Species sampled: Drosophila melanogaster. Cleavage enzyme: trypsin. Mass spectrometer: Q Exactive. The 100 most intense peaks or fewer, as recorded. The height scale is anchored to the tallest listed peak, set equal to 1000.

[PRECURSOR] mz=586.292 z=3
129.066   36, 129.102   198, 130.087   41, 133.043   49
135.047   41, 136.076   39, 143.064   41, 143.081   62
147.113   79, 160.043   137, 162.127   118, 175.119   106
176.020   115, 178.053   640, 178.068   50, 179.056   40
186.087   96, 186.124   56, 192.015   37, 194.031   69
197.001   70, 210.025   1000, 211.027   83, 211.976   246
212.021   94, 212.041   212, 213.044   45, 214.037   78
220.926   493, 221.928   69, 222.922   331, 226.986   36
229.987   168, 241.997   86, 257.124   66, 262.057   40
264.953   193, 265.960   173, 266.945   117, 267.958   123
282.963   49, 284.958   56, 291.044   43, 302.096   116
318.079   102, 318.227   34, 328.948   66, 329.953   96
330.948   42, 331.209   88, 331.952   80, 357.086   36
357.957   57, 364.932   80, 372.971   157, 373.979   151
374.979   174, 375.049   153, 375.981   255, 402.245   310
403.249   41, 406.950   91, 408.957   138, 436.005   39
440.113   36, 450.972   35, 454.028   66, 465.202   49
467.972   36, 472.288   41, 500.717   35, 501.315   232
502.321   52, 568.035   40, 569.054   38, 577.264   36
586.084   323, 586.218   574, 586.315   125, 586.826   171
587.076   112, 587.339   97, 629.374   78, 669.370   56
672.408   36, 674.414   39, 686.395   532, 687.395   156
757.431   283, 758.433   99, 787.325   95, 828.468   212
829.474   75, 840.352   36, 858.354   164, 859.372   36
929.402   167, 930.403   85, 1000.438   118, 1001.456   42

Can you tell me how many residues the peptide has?
Residues: 20.

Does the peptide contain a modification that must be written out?
No, none.

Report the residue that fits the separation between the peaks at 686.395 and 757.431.
Taking the difference yields 71.036, in agreement with alanine (A), residue mass 71.037.

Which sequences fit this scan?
{"GKGDAEDGGAAAAGQVAGVR": "99%"}

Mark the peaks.
175.119 (y1); 331.209 (y3); 402.245 (y4); 501.315 (y5); 629.374 (y6); 686.395 (y7); 757.431 (y8); 828.468 (y9); 186.124 (b2); 787.325 (b9); 858.354 (b10); 929.402 (b11); 465.202 (b11++); 1000.438 (b12); 500.717 (b12++); 669.370 (y7-NH3); 840.352 (b10-H2O); 186.087 (internal GGA); 257.124 (internal AGQ); 302.096 (internal EDG); 403.249 (y4 isotope); 502.321 (y5 isotope); 687.395 (y7 isotope); 758.433 (y8 isotope); 829.474 (y9 isotope); 930.403 (b11 isotope)

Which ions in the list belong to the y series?
y1, y3, y4, y5, y6, y7, y8 and y9.

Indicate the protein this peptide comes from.
U5 small nuclear ribonucleoprotein 200 kDa helicase (Brr2, Q9VUV9), residues 387 to 406.

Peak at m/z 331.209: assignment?
Assignment for m/z 331.209: y3, i.e. the last 3 residues (GVR), charge 1+.

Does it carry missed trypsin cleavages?
1: after K2.